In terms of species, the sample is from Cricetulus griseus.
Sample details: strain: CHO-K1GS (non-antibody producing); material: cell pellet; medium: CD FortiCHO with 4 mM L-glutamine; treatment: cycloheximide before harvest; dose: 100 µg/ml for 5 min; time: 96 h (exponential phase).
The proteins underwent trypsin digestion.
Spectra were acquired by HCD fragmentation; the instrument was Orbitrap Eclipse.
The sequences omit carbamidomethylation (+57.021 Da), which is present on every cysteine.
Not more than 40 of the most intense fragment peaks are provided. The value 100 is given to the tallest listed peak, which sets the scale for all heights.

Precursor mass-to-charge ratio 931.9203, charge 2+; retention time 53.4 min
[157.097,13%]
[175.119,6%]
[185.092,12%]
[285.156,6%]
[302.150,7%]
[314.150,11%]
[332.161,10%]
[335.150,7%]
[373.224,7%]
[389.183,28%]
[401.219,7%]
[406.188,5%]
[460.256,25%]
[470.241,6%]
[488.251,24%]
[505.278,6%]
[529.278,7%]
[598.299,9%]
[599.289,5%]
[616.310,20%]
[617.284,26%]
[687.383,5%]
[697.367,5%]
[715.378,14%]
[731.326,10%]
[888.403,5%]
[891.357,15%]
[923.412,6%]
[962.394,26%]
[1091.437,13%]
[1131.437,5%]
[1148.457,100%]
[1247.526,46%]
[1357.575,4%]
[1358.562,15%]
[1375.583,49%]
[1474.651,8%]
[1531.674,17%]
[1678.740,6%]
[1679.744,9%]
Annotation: 175.119 -> y1 | 335.150 -> y2 | 406.188 -> y3 | 617.284 -> y5 | 731.326 -> y6 | 891.357 -> y7 | 962.394 -> y8 | 1091.437 -> y9 | 1148.457 -> y10 | 1247.526 -> y11 | 1375.583 -> y12 | 1474.651 -> y13 | 1531.674 -> y14 | 1678.740 -> y15 | 888.403 -> y16^2 | 185.092 -> b2 | 332.161 -> b3 | 389.183 -> b4 | 488.251 -> b5 | 616.310 -> b6 | 715.378 -> b7 | 1131.437 -> y10-NH3 | 1357.575 -> y12-H2O | 1358.562 -> y12-NH3 | 314.150 -> b3-H2O | 470.241 -> b5-H2O | 598.299 -> b6-H2O | 599.289 -> b6-NH3 | 697.367 -> b7-H2O | 157.097 -> a2 | 460.256 -> a5 | 687.383 -> a7 | 923.412 -> prec-NH3^2 | 285.156 -> internal GVQ | 302.150 -> internal PFG | 401.219 -> internal PFGV | 529.278 -> internal PFGVQ | 1679.744 -> y15 isotope
Rank 1: SPFGVQVGEACNPNACR, firm
PTMs: only the fixed ones; Formula: C76H119N25O26S2; Calculated mass: 1861.8200 Da; Backbone bonds with an ion: 15 of 16; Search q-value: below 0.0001; Order not fixed by the main ion series: P13-N14